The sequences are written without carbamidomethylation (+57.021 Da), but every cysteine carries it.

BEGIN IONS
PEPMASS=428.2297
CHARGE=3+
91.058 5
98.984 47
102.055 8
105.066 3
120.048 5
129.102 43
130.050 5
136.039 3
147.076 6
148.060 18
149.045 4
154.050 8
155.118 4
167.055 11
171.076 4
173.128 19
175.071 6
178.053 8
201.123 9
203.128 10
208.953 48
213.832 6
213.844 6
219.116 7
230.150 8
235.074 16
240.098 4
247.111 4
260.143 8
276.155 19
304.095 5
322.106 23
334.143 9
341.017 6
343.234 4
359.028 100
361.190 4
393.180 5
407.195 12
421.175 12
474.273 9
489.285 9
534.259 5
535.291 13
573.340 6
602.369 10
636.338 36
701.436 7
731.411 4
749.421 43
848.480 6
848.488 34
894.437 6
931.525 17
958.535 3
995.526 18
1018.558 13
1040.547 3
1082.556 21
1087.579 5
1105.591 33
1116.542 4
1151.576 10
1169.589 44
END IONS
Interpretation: ISSM(ox)VLTKMKE (99%)
PTMs: oxidation on M4; Molecular formula: C54H99N13O18S2; Precursor mass error: +0.0 ppm; Backbone bonds with an ion: 10 of 10; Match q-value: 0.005; Observed mass: 1281.667 Da
Peak annotations: 148.060 -> y1, 276.155 -> y2, 407.195 -> y3, 535.291 -> y4, 636.338 -> y5, 749.421 -> y6, 848.488 -> y7, 995.526 -> y8, 1082.556 -> y9, 1169.589 -> y10, 201.123 -> b2, 534.259 -> b5, 130.050 -> y1-18, 731.411 -> y6-18, 931.525 -> y8-64, 1018.558 -> y9-64, 1105.591 -> y10-64, 1151.576 -> y10-18, 173.128 -> a2, 304.095 -> int(SSM(ox)-18), 322.106 -> int(SSM(ox)), 334.143 -> int(SM(ox)V), 343.234 -> int(LTK), 361.190 -> int(TKM), 421.175 -> int(SSM(ox)V), 474.273 -> int(LTKM), 489.285 -> int(TKMK), 102.055 -> immonium E

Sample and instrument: The sample under study is from Homo sapiens. The peptides result from digestion with Glu-C. Spectrometer: Q Exactive. Fragment m/z values are singly charged equivalents where a charge could be assigned, and as recorded otherwise.